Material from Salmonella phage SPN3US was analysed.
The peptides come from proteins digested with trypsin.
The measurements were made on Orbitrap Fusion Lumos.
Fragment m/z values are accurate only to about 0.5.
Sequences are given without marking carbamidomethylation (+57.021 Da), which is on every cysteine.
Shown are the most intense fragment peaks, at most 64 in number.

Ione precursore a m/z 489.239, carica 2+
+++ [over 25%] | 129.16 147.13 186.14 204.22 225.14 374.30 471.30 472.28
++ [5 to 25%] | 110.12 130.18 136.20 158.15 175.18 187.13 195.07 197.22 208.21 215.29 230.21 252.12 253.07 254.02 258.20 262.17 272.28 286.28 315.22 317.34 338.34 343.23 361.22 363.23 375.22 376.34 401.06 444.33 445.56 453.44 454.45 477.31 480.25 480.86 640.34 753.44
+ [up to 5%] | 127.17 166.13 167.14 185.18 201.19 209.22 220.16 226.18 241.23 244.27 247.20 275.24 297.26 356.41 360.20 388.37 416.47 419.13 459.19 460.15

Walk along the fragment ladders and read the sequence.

Charge 2+ and m/z 489.239 put the neutral mass of the precursor at 976.463 Da.

y series | from C-terminus | start H2O + H+ (19.018):
y1 147.13: +128.11 = K/Q
y2 262.17: +115.04 = D
y3 363.23: +101.06 = T
y4 477.31: +114.08 = N
y5 640.34: +163.03 = Y
y6 753.44: +113.10 = L/I
MH+ exceeds the last y ion by 224.03, corresponding to tentatively H + S, order unknown

The b ladder begins at 1.007 (a proton) and is read from the N-terminus:
b2 225.14: +224.13 = tentatively H + S, order unknown
b3 338.34: +113.20 = L/I

These singly charged ions give only part of the sequence: <gap 224.13>LYNTD(K/Q). L is written for L/I.

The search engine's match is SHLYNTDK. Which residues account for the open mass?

The gap of 224.13 is SH, calculated 224.091.
Whole peptide: calculated 976.461 Da, measured 976.463.

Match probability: 99%
Assignments:
y(1): 147.13
y(2): 262.17
y(3): 363.23
y(4): 477.31
y(5): 640.34
y(6): 753.44
b(2): 225.14
b(3): 338.34
y(1)-18: 129.16
y(2)-18: 244.27
y(4)-18: 459.19
a(2): 197.22
imm H: 110.12
imm Y: 136.20